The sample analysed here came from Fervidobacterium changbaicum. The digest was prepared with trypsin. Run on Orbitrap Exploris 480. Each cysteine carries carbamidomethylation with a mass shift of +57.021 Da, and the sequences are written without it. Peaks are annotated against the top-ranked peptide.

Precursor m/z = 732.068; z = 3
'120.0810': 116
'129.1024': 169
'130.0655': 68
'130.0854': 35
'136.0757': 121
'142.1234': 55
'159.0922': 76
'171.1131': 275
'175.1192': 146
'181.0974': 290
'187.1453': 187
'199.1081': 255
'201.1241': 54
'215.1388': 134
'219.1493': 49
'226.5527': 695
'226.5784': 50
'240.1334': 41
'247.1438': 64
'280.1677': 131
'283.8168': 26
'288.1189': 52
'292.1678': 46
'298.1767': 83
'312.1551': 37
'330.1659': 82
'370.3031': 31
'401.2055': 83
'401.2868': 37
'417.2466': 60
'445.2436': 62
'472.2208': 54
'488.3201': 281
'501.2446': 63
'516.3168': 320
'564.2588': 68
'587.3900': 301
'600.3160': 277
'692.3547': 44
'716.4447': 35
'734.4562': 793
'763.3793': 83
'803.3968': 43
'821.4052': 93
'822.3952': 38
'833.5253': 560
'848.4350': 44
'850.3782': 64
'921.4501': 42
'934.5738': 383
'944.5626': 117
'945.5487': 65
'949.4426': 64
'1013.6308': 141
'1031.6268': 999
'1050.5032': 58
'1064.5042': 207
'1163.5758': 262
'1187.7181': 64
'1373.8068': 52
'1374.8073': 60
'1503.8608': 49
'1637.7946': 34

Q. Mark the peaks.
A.
* 175.12 = y1+
* 401.29 = y3+
* 488.32 = y4+
* 587.39 = y5+
* 734.46 = y6+
* 833.53 = y7+
* 934.57 = y8+
* 1031.63 = y9+
* 516.32 = y9++
* 1187.72 = y11+
* 1373.81 = y12+
* 215.14 = b2+
* 330.17 = b3+
* 401.21 = b4+
* 692.35 = b6+
* 821.41 = b7+
* 1064.50 = b9+
* 1163.58 = b10+
* 716.44 = y6-H2O+
* 312.16 = b3-H2O+
* 803.40 = b7-H2O+
* 187.15 = a2+
* 171.11 = internal PT-CO
* 181.10 = internal PT-H2O
* 199.11 = internal PT
* 201.12 = internal TV
* 219.15 = internal VF-CO
* 247.14 = internal VF
* 280.17 = internal VPT-H2O
* 288.12 = internal TDA
* 292.17 = internal YK
* 298.18 = internal VPT
* 445.24 = internal PTVF
* 472.22 = internal EWGV
* 501.24 = internal KEWG
* 120.08 = immonium F
* 136.08 = immonium Y
* 159.09 = immonium W
* 1374.81 = y12+ isotope

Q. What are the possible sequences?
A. ITDAYKEWGVPTVFVSLIR, 0.99

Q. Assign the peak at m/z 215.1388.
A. m/z 215.1388 is due to b2+, that is, the first 2 residues (IT), charge 1+.

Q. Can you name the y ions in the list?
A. y1, y3, y4, y5, y6, y7, y8, y9, y11 and y12.

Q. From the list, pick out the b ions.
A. b2, b3, b4, b6, b7, b9 and b10.

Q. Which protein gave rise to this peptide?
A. Peptidase S8 (CBS1_04230, A0ABX5QSD6), residues 484 to 502.